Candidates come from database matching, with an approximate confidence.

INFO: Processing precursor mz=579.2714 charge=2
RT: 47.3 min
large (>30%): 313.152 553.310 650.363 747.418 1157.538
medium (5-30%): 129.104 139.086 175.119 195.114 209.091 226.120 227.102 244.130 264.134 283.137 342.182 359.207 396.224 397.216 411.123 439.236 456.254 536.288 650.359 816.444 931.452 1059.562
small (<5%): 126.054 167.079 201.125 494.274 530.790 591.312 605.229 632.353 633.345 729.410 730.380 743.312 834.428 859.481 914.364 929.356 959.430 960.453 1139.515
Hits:
1) KDS[Phospho]PPPPPSR (firm, 99%)
Chemical formula: C47H77N14O18P | Theoretical neutral mass: 1156.5278 Da | Error: +0.4 ppm | Matched intensity: 78% | Backbone bonds with an ion: 7 of 9 | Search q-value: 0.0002 | Precursor neutral mass: 1156.528 Da | Stretches of unproven order: K1-D2, P8-S9
Peak annotations:
175.119	y1
195.114	internal-PP
226.120	b2-H2O
227.102	b2-NH3
244.130	b2
313.152	b3-H3PO4
342.182	y3-NH3
359.207	y3
411.123	b3
439.236	y4-NH3
456.254	y4
536.288	y5-NH3
553.310	y5
605.229	b5
632.353	y6-H2O
633.345	y6-NH3
650.363	y6
729.410	y7-H2O
730.380	y7-NH3
747.418	y7
816.444	y8-H3PO4
931.452	y9-H3PO4
1157.538	precursor

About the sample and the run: The study asks how abscisic acid signalling through protein phosphorylation changes during after-ripening, when barley seed dormancy is lost. Phosphoproteomes of embryos from barley grains were compared. Conditions of this sample: organism: Hordeum vulgare; material: seed embryo; extract: phosphopeptide enrichment (HAMMOC). For digestion, trypsin was used. The mass spectrometer was TripleTOF 5600.